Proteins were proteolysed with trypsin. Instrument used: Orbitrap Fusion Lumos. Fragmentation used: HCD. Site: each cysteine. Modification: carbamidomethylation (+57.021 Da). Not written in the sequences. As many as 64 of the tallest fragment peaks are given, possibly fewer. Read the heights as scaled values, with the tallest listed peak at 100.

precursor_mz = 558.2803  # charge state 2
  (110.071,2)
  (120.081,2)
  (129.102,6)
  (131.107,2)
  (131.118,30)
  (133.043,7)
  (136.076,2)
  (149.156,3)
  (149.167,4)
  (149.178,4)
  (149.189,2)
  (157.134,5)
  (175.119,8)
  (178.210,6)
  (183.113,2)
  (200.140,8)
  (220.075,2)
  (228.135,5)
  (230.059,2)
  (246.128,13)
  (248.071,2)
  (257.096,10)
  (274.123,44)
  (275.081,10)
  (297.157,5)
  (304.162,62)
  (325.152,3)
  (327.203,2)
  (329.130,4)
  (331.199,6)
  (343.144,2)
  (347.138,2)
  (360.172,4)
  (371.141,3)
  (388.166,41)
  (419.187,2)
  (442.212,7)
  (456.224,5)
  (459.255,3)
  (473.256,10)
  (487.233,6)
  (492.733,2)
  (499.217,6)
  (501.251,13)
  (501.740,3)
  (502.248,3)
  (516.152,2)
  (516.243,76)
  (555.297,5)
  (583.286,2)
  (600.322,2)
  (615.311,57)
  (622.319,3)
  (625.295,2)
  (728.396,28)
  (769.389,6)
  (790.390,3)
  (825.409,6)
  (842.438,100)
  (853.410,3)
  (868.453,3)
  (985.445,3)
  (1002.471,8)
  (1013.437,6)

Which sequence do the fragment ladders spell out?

Neutral precursor mass: 1114.546 Da, from m/z 558.2803 at charge 2+.

Start at 19.018 (water plus a proton) and follow the y series from the C-terminus:
y1 175.119: +156.101 = R
y2 304.162: +129.043 = E
y3 419.187: +115.025 = D
y4 516.243: +97.056 = P
y5 615.311: +99.068 = V
y6 728.396: +113.085 = L/I
y7 842.438: +114.042 = N
y8 1002.471: +160.033 = C(+57.02)
Beyond the last y ion, up to the whole peptide (MH+): 113.08 = L/I

b series, reading in from the N-terminus, initial value a proton (1.007):
b2 274.123: +273.116 = a mass that would fit C(+57.02) + L/I, or S + W
b3 388.166: +114.043 = N
b4 501.251: +113.085 = L/I
b5 600.322: +99.071 = V

Peptide: LCNIVPDER | calculated mass: 1114.544 Da. Caveat: nothing in these steps tells L from I.

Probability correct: 0.99
Marked peaks:
133.043,immonium C(cam)
175.119,y(1)
200.140,internal-NI-CO
228.135,internal-NI
246.128,a(2)
274.123,b(2)
275.081,internal-CN
304.162,y(2)
327.203,internal-NIV
360.172,a(3)
371.141,b(3)-NH3
388.166,b(3)
419.187,y(3)
473.256,a(4)
487.233,internal-CNIV
492.733,y(8)-H2O 2+
499.217,y(4)-NH3
501.251,b(4)
501.740,y(8) 2+
516.243,y(4)
600.322,b(5)
615.311,y(5)
728.396,y(6)
825.409,y(7)-NH3
842.438,y(7)
985.445,y(8)-NH3
1002.471,y(8)